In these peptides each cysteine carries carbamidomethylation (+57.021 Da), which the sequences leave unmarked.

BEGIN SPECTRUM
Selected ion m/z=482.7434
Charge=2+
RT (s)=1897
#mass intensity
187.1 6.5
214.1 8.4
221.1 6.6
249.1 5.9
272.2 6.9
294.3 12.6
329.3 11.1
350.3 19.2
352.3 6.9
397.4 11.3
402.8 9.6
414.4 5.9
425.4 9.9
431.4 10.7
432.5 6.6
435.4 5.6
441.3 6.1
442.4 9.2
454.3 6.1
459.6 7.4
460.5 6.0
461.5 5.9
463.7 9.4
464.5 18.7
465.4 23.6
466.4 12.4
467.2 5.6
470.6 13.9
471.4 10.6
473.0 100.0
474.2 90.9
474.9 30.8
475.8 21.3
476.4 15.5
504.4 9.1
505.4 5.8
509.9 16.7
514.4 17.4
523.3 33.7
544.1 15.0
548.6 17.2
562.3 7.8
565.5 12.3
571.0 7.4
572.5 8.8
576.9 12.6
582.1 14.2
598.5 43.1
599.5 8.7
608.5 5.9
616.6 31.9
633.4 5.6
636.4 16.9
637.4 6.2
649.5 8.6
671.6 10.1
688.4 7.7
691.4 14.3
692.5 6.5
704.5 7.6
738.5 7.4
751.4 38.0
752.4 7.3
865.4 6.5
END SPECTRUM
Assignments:
mz,ion
214.1,b2+
294.3,y2+
329.3,b3+
414.4,a4+
442.4,b4+
523.3,y5+
636.4,y6+
637.4,y6+ isotope
751.4,y7+
752.4,y7+ isotope
865.4,y8+
Peptide call: VNDLGGDFK
Assignment confidence: very high
Close rivals: none in contention
Calculated monoisotopic mass: 963.4662 Da | Bonds covered: 5 of 8 | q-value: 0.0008 | Protein match: Peroxisomal multifunctional enzyme type 2 (HSD17B4, P51659) | Residues: 38-46 | Stretches of unproven order: G5-D7, F8-K9

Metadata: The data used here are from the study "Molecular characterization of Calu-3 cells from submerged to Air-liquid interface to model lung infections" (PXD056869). Sample: Homo sapiens. The sample: strain: Calu-3; material: lung epithelial cells. Cleaved with trypsin. Recorded with CID fragmentation (instrument: LTQ Orbitrap Velos). Fragment tolerance: 0.5 m/z.